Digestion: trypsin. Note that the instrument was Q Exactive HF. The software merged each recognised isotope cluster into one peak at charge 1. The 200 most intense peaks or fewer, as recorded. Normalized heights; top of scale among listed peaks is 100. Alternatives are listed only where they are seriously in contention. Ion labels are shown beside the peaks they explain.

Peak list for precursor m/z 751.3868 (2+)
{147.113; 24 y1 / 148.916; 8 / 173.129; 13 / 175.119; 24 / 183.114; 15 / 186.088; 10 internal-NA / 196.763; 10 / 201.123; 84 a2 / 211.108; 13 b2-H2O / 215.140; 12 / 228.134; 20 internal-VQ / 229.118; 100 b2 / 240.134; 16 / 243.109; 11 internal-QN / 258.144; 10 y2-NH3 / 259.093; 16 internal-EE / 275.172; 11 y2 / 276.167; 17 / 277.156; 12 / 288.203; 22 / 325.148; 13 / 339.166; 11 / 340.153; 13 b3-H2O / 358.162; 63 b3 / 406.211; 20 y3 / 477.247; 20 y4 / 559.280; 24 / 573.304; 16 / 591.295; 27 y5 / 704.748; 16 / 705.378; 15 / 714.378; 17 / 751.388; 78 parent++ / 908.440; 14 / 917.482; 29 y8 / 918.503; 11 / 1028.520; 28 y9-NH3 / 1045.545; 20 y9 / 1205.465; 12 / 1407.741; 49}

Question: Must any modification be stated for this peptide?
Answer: No.

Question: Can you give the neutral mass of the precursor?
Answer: Taking the proton mass 1.00728 off the m/z and then multiplying by 2 gives 1500.759 Da.

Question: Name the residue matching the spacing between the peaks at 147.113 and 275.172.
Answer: Spacing 128.059 -> glutamine (Q), residue mass 128.059.

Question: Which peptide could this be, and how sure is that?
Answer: VEEVQNVINAMQK
Reliability: very strong, 99%
Other contenders: n/a